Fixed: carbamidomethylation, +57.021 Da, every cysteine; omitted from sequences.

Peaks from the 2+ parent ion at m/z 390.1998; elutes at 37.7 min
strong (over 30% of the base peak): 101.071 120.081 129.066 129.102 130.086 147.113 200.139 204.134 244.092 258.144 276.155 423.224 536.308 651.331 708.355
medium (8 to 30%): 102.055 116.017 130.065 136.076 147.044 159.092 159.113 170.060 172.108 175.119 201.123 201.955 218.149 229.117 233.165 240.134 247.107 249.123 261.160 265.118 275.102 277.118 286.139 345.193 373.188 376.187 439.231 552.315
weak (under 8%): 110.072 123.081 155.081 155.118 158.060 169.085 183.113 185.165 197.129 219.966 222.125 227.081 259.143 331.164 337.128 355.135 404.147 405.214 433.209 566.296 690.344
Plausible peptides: {"AGDLFEK": 0.99}
Mods: none | Calculated mass: 778.3861 Da | Bond coverage: 6 of 6 | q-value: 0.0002 | Source protein: Intraflagellar transport protein 172 homolog (Ift172, Q6VH22) | Residues: 815-821 | Observed mass: 778.385 Da
Annotation: 101.071 -> a2, 102.055 -> Imm-E, 120.081 -> Imm-F, 129.066 -> b2, 129.102 -> y1-H2O, 130.086 -> y1-NH3, 147.113 -> y1, 201.123 -> int. DL-CO, 229.117 -> int. DL, 233.165 -> int. LF-CO, 244.092 -> b3, 249.123 -> int. FE-CO, 258.144 -> y2-H2O, 261.160 -> int. LF, 276.155 -> y2, 277.118 -> int. FE, 286.139 -> int. GDL, 376.187 -> int. DLF, 405.214 -> y3-H2O, 423.224 -> y3, 433.209 -> int. GDLF, 536.308 -> y4, 651.331 -> y5, 690.344 -> y6-H2O, 708.355 -> y6

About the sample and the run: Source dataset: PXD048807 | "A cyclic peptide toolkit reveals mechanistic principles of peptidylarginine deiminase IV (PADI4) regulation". The sample derives from Mus musculus. Sample conditions: strain: E14 mouse embryonic stem cells; material: cell lysate; genotype: stable expression of human PADI4; extract: cyclic peptide pull-down. The enzyme used for digestion was trypsin. Setup: Q Exactive, HCD.